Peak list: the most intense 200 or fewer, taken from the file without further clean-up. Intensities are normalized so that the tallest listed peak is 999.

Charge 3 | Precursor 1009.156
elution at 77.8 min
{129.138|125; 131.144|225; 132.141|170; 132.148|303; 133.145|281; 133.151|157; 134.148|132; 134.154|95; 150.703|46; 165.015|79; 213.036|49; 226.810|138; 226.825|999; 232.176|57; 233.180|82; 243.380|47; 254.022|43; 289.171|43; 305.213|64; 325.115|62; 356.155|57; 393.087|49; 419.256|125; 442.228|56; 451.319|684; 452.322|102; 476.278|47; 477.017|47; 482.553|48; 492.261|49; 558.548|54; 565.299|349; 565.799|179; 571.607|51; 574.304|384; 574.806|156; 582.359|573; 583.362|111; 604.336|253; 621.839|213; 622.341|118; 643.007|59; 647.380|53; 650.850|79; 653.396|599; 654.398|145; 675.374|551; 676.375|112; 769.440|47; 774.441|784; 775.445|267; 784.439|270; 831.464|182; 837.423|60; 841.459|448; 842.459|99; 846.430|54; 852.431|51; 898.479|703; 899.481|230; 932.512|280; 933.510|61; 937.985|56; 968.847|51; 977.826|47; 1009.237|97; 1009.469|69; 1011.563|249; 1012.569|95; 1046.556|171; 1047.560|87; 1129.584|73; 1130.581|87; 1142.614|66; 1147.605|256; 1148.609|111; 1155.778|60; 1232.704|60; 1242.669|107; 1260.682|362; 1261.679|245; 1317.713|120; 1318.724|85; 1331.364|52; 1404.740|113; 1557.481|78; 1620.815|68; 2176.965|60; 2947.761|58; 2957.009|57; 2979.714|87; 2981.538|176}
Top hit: [+304.2071]-NGQAVGTNTIGSSEAC[+57.0215]M[+15.9949]LGGM[+15.9949]AMK[+304.2071] (confidence 0.90)
Modifications: a TMTpro tag on the N-terminus, carbamidomethylation on C16, oxidation on M17, oxidation on M21 and a TMTpro tag on K24
Elemental formula: C110[13C]14H211N31[15N]4O43S4
Matched intensity: 55%
Cleavages seen: 16 of 23
Peak identities: 774.44 b5, 451.32 y1, 653.40 y3, 582.36 y2, 675.37 b4, 1260.68 b10, 132.15 reporter, 133.15 reporter, 932.51 b7, 775.45 b5 isotope, 1147.61 b9, 604.34 b3, 1261.68 b10 isotope, 131.14 reporter, 831.46 b6, 1046.56 b8, 132.14 reporter, 133.15 reporter, 654.40 y3 isotope, 134.15 reporter, 129.14 reporter, 419.26 b1, 1317.71 b11, 1404.74 b12, 676.38 b4 isotope, 583.36 y2 isotope, 1148.61 b9 isotope, 1242.67 b10-H2O, 452.32 y1 isotope, 134.15 reporter, 1047.56 b8 isotope, 1130.58 b9-NH3, 1318.72 b11 isotope, 1129.58 b9-H2O, 1620.82 b14, 305.21 whole tag, 933.51 b7 isotope, 647.38 a4, 476.28 b2

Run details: Protein digestion was performed with trypsin. Mass spectrometer used: Orbitrap Fusion Lumos.